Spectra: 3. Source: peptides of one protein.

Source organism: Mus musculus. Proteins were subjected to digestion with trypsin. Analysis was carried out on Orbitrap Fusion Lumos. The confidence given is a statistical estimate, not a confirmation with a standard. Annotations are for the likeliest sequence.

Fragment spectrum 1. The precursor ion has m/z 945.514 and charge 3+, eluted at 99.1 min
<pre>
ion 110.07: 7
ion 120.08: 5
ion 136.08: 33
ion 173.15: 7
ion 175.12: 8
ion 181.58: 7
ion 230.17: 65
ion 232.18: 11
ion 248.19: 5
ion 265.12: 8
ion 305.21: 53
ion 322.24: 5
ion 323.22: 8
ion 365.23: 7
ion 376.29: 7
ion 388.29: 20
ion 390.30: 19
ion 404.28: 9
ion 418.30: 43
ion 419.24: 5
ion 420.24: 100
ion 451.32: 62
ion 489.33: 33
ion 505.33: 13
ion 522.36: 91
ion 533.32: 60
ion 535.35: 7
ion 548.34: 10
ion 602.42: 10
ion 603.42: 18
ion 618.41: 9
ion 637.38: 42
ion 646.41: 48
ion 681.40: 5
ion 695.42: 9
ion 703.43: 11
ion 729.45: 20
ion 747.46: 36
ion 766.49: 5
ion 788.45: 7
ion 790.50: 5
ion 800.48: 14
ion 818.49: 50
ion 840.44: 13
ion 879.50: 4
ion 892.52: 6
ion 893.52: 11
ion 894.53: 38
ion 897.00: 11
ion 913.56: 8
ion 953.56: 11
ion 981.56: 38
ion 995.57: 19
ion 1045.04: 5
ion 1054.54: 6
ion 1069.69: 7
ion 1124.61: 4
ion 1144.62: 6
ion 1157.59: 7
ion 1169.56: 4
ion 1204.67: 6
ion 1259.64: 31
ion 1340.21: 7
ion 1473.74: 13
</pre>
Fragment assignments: 451.32 -> y1 +K[TMTpro] | 522.36 -> y2 +A | 637.38 -> y3 +N[Deamidated] | 1069.69 -> y4 +K[TMTpro] | 535.35 -> y4++ | 681.40 -> y6++ +YE | 788.45 -> y8++ +VD | 420.24 -> b1 +[TMTpro]-D | 533.32 -> b2 +L | 646.41 -> b3 +L | 747.46 -> b4 +T | 818.49 -> b5 +A | 981.56 -> b6 +Y | 1144.62 -> b7 +Y | 1259.64 -> b8 +D | 1473.74 -> b10 +VD | 729.45 -> b4-H2O | 800.48 -> b5-H2O | 505.33 -> a2 | 618.41 -> a3 | 790.50 -> a5 | 953.56 -> a6 | 548.34 -> internal K[TMTpro]N[Deamidated] | 840.44 -> internal DYEK[TMTpro] | 136.08 -> immonium Y | 305.21 -> intact tag
Plausible peptides:
1. [TMTpro]-DLLTAYYDVDYEK[TMTpro]N[Deamidated]AK[TMTpro] (99%)

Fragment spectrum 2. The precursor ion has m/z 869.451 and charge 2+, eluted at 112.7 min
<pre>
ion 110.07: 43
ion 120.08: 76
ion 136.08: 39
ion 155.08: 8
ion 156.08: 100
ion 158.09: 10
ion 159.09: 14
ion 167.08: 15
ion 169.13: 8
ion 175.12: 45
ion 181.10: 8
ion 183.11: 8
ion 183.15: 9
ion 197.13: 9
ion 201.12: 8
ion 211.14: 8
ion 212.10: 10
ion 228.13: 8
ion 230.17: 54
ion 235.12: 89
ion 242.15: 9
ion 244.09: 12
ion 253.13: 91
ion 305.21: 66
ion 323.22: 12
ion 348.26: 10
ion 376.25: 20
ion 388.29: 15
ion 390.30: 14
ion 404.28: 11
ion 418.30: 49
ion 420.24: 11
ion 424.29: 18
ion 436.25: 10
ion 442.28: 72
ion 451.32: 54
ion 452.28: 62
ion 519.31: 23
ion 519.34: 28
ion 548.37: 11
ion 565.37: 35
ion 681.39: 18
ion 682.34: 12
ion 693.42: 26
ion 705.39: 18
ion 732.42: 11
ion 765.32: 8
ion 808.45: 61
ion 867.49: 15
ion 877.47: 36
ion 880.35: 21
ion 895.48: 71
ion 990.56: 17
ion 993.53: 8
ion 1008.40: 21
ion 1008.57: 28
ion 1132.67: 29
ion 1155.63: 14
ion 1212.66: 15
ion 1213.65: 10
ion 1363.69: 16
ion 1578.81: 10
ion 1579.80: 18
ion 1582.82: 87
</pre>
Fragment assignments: 156.08 -> y1 +H | 253.13 -> y2 +P | 452.28 -> b1 +[TMTpro]-F | 565.37 -> b2 +I | 693.42 -> b3 +Q | 808.45 -> b4 +D | 895.48 -> b5 +S | 1008.57 -> b6 +I | 1155.63 -> b7 +F | 1212.66 -> b8 +G | 1582.82 -> b11 +LC[Carbamidomethyl]P | 235.12 -> y2-H2O | 877.47 -> b5-H2O | 990.56 -> b6-H2O | 424.29 -> a1 | 867.49 -> a5 | 183.11 -> internal SI-H2O | 201.12 -> internal SI | 242.15 -> internal IQ | 244.09 -> internal QD | 110.07 -> immonium H | 120.08 -> immonium F | 305.21 -> intact tag
Plausible peptides:
1. [TMTpro]-FIQDSIFGLC[Carbamidomethyl]PH (99%)

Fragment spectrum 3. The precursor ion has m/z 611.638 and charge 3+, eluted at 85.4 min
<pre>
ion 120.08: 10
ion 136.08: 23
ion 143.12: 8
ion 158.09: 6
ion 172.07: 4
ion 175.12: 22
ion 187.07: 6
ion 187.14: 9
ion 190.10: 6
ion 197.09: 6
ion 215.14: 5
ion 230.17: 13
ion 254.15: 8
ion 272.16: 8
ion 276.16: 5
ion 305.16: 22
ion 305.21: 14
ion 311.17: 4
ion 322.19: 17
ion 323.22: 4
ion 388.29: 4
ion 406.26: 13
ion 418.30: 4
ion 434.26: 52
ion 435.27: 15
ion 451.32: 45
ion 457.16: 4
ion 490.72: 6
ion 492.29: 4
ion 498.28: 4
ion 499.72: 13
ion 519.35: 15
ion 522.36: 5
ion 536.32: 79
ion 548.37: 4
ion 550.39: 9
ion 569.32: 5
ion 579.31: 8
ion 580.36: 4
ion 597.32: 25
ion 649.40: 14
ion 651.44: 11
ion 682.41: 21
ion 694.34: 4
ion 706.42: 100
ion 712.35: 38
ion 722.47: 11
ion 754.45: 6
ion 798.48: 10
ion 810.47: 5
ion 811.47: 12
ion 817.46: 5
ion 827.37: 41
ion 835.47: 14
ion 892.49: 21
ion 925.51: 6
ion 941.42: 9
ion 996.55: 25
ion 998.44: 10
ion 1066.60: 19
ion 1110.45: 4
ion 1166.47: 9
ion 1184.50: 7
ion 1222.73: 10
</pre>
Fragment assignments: 175.12 -> y1 +R | 322.19 -> y2 +F | 435.27 -> y3 +I | 536.32 -> y4 +T | 649.40 -> y5 +I | 706.42 -> y6 +G | 835.47 -> y7 +E | 892.49 -> y8 +G | 434.26 -> b1 +[TMTpro]-E | 597.32 -> b2 +Y | 712.35 -> b3 +D | 827.37 -> b4 +D | 941.42 -> b5 +N | 998.44 -> b6 +G | 1184.50 -> b8 +EG | 158.09 -> y1-NH3 | 305.16 -> y2-NH3 | 817.46 -> y7-H2O | 579.31 -> b2-H2O | 694.34 -> b3-H2O | 1110.45 -> b7-NH3 | 406.26 -> a1 | 569.32 -> a2 | 172.07 -> internal NG | 187.07 -> internal GE | 187.14 -> internal IT-CO | 215.14 -> internal IT | 254.15 -> internal GIT-H2O | 272.16 -> internal GIT | 120.08 -> immonium F | 136.08 -> immonium Y | 305.21 -> intact tag
Plausible peptides:
1. [TMTpro]-EYDDNGEGITIFR (99%)

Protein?
Protein disulfide-isomerase A3 (Pdia3, P27773).

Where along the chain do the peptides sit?
EYDDNGEGITIFR (195-207), FIQDSIFGLCPH (235-246), DLLTAYYDVDYEKNAK (259-274).

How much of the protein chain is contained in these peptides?
Covered residues: 41/505 (8%).